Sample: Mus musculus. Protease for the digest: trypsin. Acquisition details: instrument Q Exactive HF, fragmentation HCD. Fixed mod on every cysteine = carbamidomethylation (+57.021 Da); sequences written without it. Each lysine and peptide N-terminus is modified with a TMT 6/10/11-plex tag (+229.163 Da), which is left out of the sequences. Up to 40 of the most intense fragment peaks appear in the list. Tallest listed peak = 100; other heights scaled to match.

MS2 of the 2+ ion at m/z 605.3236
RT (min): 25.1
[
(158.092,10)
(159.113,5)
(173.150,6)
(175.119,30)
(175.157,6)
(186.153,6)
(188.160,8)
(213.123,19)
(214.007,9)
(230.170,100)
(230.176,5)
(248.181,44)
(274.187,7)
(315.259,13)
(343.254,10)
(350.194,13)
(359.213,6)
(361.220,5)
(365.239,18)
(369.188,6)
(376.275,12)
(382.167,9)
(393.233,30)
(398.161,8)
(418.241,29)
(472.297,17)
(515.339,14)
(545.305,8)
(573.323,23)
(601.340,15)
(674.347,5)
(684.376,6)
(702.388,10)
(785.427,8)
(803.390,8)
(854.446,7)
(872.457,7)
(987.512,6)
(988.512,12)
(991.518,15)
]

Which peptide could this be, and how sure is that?
IEETM(+15.99)SVR (confidence 0.99)

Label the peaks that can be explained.
158.09 y1-NH3 | 175.12 y1 | 230.17 intact tag | 274.19 y2 | 315.26 a1 | 343.25 b1 | 361.22 y3 | 472.30 b2 | 545.31 y5-CH4SO | 573.32 precursor-CH4SO 2+ | 601.34 b3 | 674.35 y6-CH4SO | 684.38 b4-H2O | 702.39 b4 | 785.43 b5-CH4SO | 803.39 y7-CH4SO | 872.46 b6-CH4SO

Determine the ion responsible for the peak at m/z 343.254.
The annotation at m/z 343.254 is b1, which stands for the first residue (I), charge 1+.

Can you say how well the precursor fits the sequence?
The error is +4.4 ppm, given a calculated m/z of 605.3210.

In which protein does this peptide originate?
Ankyrin-2 (Ank2, Q8C8R3), residues 1944 to 1951.

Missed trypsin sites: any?
None present.